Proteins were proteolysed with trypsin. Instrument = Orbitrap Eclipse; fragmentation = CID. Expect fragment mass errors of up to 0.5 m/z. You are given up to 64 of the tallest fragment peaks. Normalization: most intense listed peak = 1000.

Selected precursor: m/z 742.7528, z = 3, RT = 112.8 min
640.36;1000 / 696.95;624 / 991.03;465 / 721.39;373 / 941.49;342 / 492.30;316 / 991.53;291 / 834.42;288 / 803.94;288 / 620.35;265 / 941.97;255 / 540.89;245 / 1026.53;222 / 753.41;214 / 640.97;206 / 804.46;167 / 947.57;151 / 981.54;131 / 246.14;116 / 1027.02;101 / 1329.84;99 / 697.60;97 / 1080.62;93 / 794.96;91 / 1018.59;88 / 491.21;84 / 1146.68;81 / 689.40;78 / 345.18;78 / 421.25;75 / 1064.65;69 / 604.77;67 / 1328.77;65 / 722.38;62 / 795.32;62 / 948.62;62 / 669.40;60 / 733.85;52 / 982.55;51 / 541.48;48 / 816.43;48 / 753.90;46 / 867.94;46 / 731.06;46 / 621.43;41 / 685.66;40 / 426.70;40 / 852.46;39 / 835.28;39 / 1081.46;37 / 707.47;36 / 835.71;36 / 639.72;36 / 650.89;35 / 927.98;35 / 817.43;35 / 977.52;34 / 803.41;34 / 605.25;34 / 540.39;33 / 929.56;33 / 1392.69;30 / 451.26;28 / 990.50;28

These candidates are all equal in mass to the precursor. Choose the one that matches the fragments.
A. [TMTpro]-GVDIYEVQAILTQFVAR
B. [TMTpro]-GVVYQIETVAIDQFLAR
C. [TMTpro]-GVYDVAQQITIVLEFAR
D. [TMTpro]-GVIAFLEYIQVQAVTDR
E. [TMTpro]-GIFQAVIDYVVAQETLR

A

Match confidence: 99%
Explained peaks: b9^2+ (640.36), b10^2+ (696.95), b15^2+ (991.03), y6 (721.39), b14^2+ (941.49), y4 (492.30), y7 or b5-H2O (834.42), b12^2+ (803.94), y5 (620.35), b7^2+ (540.89), b16^2+ (1026.53), b11^2+ (753.41), y8 (947.57), b6 (981.54), y2 (246.14), b7 (1080.62), b12-H2O^2+ (794.96), y9 (1018.59), b6^2+ (491.21), y10 (1146.68), b4 (689.40), y3 (345.18), b8^2+ (604.77), y6 13C (722.38), y8 13C (948.62), b6 13C (982.55), y7-H2O (816.43), b13^2+ (867.94), y5 13C (621.43), b5 (852.46), b7 13C (1081.46), y8-H2O (929.56), b10 (1392.69)